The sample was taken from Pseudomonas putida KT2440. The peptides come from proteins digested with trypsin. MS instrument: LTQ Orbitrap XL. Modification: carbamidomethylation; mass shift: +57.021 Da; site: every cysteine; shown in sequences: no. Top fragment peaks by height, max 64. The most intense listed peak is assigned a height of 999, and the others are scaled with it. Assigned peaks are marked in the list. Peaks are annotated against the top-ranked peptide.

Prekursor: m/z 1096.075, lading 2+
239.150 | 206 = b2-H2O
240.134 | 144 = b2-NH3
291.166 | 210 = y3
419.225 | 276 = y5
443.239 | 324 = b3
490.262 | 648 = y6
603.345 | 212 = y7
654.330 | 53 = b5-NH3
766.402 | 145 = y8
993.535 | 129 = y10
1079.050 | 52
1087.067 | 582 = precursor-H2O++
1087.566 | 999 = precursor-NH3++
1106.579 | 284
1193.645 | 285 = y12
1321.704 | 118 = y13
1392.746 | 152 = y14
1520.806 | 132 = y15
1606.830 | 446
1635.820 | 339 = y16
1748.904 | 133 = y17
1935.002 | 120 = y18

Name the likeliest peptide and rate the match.
QKWIDQAQSLNLYIAGASGK (confidence 0.99)

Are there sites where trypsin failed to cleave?
The missed-cleavage count is 1, with no cut after K2.

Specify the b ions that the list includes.
b3.

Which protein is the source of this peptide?
Ribonucleoside-diphosphate reductase (nrdA, Q88NM8), residues 867 to 886.